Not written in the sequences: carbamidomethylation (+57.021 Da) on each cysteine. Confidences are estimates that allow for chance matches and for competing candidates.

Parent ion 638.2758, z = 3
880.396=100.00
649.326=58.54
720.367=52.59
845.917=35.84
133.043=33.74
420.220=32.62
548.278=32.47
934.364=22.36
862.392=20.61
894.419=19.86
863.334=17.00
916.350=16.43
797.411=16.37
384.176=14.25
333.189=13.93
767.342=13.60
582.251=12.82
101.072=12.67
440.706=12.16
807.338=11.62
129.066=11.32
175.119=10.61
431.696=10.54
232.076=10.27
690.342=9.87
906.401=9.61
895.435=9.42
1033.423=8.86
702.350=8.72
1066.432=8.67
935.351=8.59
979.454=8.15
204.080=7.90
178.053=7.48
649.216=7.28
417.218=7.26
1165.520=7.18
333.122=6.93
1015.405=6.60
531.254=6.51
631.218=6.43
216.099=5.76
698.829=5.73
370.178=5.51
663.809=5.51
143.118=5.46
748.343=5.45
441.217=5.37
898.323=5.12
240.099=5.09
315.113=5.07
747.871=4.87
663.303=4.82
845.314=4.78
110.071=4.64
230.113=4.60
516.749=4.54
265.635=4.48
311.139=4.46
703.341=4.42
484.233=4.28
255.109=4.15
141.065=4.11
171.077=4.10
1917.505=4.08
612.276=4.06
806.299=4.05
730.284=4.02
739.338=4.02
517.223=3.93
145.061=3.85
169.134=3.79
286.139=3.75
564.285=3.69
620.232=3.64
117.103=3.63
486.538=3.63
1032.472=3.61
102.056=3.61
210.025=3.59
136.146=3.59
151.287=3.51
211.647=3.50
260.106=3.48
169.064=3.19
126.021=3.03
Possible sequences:
1. GASGSCEVDAVCATQSGTR	0.99
PTMs: only the fixed ones | Explained intensity: 65% | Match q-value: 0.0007 | Neutral mass: 1911.806 Da
What each peak is: 101.072 -> a2, 102.056 -> Imm-E, 129.066 -> b2, 133.043 -> Imm-C(cam), 145.061 -> int. SG, 175.119 -> y1, 204.080 -> int. CA-28, 216.099 -> b3, 230.113 -> int. TQ, 232.076 -> int. CA, 255.109 -> b4-18, 260.106 -> int. VC, 265.635 -> y5-18^2, 286.139 -> int. VDA, 315.113 -> int. CAT-18, 333.122 -> int. CAT, 333.189 -> y3, 420.220 -> y4, 431.696 -> y8-18^2, 440.706 -> y8^2, 516.749 -> y10-18^2, 531.254 -> y5-17, 548.278 -> y5, 631.218 -> b7-18, 649.216 -> b7, 649.326 -> y6, 702.350 -> y7-18, 703.341 -> y7-17, 720.367 -> y7, 730.284 -> b8-18, 845.314 -> b9-18, 862.392 -> y8-18, 863.334 -> b9, 880.396 -> y8, 916.350 -> b10-18, 934.364 -> b10, 979.454 -> y9, 1015.405 -> b11-18, 1032.472 -> y10-18, 1033.423 -> b11, 1165.520 -> y11

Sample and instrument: Protease: trypsin. Instrument: Q Exactive (fragmentation by HCD).